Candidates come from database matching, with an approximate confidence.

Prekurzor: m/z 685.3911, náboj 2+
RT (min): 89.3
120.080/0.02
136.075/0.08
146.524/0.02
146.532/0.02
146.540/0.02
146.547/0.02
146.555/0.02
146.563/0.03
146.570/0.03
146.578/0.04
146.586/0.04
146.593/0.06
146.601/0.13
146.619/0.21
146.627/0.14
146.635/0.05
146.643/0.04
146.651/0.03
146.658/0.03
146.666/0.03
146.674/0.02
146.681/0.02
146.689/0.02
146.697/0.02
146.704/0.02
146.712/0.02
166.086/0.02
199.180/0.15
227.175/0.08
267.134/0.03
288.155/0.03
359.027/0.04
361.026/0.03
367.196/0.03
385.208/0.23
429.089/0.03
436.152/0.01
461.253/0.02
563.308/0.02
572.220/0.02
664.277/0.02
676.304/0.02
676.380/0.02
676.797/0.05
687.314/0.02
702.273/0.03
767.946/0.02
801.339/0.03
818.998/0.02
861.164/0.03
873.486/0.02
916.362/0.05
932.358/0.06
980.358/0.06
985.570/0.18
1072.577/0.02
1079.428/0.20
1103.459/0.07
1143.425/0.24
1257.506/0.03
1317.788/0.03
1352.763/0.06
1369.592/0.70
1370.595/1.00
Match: ILAPAVGSYLPPTA (90%)
Modifications: none
Error: +1.7 ppm
Share of listed intensity explained: 16%
Bond coverage: 3 of 13
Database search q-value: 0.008
Taxon: Homo sapiens
Residues whose order the peaks leave open: A3-L10, P12-A14
Assignments:
immonium Y	136.075
a2	199.180
b2	227.175
y3	288.155
y4-H2O	367.196
y4	385.208
parent-H2O²⁺	676.380
b10	985.570

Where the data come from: The biological material was derived from Homo sapiens. No digest: the peptides were measured without adding a protease. MS/MS acquired on Orbitrap Fusion.